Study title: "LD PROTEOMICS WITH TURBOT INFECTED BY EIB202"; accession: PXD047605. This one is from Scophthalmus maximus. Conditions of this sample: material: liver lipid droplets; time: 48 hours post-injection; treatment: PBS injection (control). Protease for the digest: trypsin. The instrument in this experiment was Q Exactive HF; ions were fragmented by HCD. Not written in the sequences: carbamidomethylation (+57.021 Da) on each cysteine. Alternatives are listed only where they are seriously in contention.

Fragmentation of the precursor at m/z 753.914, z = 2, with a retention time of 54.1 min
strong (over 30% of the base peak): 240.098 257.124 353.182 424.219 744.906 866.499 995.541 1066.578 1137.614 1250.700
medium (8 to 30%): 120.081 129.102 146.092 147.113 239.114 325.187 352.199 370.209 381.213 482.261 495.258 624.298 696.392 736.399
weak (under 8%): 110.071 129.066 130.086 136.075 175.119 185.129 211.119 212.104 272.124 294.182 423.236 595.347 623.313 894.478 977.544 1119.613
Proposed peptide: QQIAAEIGTLTSFK (99%)
PTMs: none; Molecular formula: C67H111N17O22; Monoisotopic mass: 1505.8090 Da; Bonds covered: 11 of 13; Stretches of unproven order: I7-G8
Fragment matches: y_1 at 147.11; y_2 at 294.18; y_3 at 381.21; y_4 at 482.26; y_5 at 595.35; y_6 at 696.39; y_8 at 866.50; y_9 at 995.54; y_10 at 1066.58; y_11 at 1137.61; y_12 at 1250.70; b_2 at 257.12; b_3 at 370.21; y_1-H2O at 129.10; y_1-NH3 at 130.09; y_11-H2O at 1119.61; b_2-H2O at 239.11; b_2-NH3 at 240.10; b_3-H2O at 352.20; b_3-NH3 at 353.18; b_4-H2O at 423.24; b_4-NH3 at 424.22; b_5-NH3 at 495.26; b_6-H2O at 623.31; b_6-NH3 at 624.30; b_7-H2O at 736.40; precursor-H2O²⁺ at 744.91; internal IA at 185.13; internal AAE at 272.12; imm. F at 120.08